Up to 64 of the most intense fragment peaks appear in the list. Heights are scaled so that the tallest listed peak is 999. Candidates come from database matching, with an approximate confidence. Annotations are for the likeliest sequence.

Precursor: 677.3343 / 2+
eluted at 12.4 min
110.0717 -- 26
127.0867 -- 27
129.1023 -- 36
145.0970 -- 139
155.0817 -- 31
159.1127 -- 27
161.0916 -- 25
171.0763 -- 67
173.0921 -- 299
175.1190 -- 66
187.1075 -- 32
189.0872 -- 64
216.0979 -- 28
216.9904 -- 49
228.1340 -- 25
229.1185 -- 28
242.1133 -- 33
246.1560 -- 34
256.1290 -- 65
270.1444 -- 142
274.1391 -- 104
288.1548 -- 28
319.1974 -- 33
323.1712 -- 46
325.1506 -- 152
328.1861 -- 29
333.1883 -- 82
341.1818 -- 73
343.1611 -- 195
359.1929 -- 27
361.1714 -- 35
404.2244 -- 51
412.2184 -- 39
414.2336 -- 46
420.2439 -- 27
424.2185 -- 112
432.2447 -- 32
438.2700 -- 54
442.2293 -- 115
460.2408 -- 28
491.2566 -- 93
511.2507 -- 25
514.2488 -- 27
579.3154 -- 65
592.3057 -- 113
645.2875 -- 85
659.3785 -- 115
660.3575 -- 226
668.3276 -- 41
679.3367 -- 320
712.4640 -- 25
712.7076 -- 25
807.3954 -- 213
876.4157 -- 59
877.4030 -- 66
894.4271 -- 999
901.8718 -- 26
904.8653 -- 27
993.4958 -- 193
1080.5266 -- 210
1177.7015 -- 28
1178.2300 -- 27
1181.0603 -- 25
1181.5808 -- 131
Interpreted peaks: 145.0970 is a2 | 155.0817 is b2-18 | 159.1127 is SV-28 internal | 161.0916 is TS-28 internal | 171.0763 is TS-18 internal | 173.0921 is b2 | 175.1190 is y1 | 187.1075 is SV internal | 189.0872 is TS internal | 216.0979 is SQ internal | 256.1290 is b3-18 | 270.1444 is TSV-18 internal | 274.1391 is b3 | 288.1548 is TSV internal | 333.1883 is y3 | 343.1611 is b4-18 | 359.1929 is ATSV internal | 361.1714 is b4 | 404.2244 is y4 | 432.2447 is a5 | 442.2293 is b5-18 | 460.2408 is b5 | 491.2566 is y5 | 592.3057 is y6 | 668.3276 is parent-18^2 | 679.3367 is y7 | 807.3954 is y8 | 876.4157 is y9-18 | 877.4030 is y9-17 | 894.4271 is y9 | 993.4958 is y10 | 1080.5266 is y11 | 1181.5808 is y12
Likeliest peptide: TATSVSQSTSAGTR
ID confidence: high
Alternative assignments: -
Calculated mass: 1352.6532 Da
Precursor error: +0.6 ppm
Cleavages seen: 11 of 13
Protein's organism: Phaffia rhodozyma
Observed mass: 1352.654 Da
Residues whose order the peaks leave open: T1-A2, G12-T13

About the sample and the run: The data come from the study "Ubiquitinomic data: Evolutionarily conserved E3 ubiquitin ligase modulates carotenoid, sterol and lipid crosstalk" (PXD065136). Sample origin: Phaffia rhodozyma. Proteins were extracted from 12 h cultures in urea buffer, alkylated with iodoacetamide, digested with trypsin and desalted on C18. K-ε-GG peptides were enriched by antibody. Analysis used nanoLC C18 on a Q Exactive HF-X in positive mode, DDA top20 with HCD. Recorded for this sample: strain: CBS 6938; material: cells; time: 12 h culture; extract: K-ε-GG ubiquitin remnant peptide enrichment. The protease used was trypsin. Which instrument and fragmentation? Q Exactive HF-X and HCD.